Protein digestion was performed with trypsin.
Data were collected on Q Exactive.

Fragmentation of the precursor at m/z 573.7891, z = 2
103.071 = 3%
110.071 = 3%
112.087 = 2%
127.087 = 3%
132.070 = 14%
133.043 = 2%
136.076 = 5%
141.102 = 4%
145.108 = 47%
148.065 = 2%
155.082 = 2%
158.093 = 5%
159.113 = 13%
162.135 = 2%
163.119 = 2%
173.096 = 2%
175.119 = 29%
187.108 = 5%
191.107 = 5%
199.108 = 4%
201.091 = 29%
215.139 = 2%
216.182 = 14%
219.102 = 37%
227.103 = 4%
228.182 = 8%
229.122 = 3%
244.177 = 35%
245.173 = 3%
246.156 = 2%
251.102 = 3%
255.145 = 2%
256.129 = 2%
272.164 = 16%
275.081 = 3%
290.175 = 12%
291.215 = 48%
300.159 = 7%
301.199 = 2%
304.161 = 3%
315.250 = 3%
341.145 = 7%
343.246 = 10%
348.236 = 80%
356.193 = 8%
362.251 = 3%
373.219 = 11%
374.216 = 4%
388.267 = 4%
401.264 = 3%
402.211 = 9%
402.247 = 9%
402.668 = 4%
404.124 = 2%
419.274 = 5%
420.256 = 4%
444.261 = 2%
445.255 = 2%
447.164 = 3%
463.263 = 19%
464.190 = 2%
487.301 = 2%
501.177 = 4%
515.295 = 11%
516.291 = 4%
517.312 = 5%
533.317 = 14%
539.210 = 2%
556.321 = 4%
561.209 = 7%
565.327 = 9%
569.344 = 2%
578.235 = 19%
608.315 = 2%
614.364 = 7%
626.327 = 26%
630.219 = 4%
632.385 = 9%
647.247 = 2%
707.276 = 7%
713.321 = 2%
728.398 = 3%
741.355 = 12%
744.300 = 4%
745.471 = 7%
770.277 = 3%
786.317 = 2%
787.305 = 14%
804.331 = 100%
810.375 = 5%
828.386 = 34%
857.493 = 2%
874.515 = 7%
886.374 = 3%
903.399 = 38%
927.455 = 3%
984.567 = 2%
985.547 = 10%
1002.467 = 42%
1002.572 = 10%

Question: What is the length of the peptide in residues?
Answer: Its length is 8 residues.

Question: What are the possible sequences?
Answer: [+144.1021]-VVPENC[+57.0215]ER, 0.99

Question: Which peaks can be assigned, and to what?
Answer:
112.087,imm R-NH3
133.043,imm C(cam)
145.108,tag ion
158.093,y1-NH3
175.119,y1
216.182,a1
244.177,b1
304.161,y2
315.250,a2
341.145,int. PEN
343.246,b2
402.668,y6 2+
404.124,int. ENC[+57.0215]
447.164,y3-NH3
464.190,y3
501.177,int. PENC[+57.0215]
561.209,y4-NH3
569.344,b4
578.235,y4
630.219,int. PENC[+57.0215]E
707.276,y5
786.317,y6-H2O
787.305,y6-NH3
804.331,y6
886.374,y7-NH3
903.399,y7